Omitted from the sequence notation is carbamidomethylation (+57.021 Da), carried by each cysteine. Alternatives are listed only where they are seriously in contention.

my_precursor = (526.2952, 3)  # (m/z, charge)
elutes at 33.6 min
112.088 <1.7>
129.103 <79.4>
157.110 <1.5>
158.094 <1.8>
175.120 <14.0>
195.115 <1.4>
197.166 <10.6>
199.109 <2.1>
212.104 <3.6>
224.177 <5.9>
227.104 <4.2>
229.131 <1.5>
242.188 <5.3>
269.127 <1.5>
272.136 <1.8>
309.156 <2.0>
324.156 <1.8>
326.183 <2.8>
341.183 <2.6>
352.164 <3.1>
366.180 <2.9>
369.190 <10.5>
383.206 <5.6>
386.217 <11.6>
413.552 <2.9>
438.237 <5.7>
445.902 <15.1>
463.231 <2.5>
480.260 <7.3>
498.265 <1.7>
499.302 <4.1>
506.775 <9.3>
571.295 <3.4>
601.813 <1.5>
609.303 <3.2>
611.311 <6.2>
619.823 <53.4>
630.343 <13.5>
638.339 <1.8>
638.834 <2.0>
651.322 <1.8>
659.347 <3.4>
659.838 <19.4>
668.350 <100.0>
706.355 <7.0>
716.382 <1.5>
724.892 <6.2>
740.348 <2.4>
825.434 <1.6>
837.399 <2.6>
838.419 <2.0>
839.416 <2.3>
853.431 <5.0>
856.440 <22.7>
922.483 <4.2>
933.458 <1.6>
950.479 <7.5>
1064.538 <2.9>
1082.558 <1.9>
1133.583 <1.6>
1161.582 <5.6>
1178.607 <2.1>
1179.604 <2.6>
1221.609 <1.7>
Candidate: KIPPERPEMLPNR
ID confidence: 0.99
Lower-ranked matches: -
Modified residues: none | Molecular formula: C69H117N21O19S | Intensity explained: 69% | Cleavages seen: 10 of 12 | Taxon: Homo sapiens | Precursor neutral mass: 1575.864 Da | Residues whose order the peaks leave open: P7-E8, P11-N12
Labelled peaks: R-NH3 immonium = 112.088 | y1-H2O+ = 157.110 | y1-NH3+ = 158.094 | y1+ = 175.120 | int(PP) = 195.115 | int(PE-CO) = 199.109 | int(PN) = 212.104 | b2-H2O+ = 224.177 | int(PE) = 227.104 | b2+ = 242.188 | y2-NH3+ = 272.136 | int(PPE) = 324.156 | y3-NH3+ = 369.190 | int(PER) = 383.206 | y3+ = 386.217 | y10+++ = 413.552 | y11+++ = 445.902 | int(PPER) = 480.260 | y8-NH3++ = 498.265 | y4+ = 499.302 | y8++ = 506.775 | y9++ = 571.295 | int(PERPE) = 609.303 | y10-NH3++ = 611.311 | y10++ = 619.823 | y5+ = 630.343 | y11-H2O++ = 659.347 | y11-NH3++ = 659.838 | y11++ = 668.350 | int(PPERPE) = 706.355 | y12-NH3++ = 716.382 | y12++ = 724.892 | int(PERPEM) = 740.348 | y7-NH3+ = 839.416 | y7+ = 856.440 | y10-NH3+ = 1221.609

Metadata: Sampled organism(s): Homo sapiens. Peptides were produced with trypsin as the protease. Acquired with HCD fragmentation.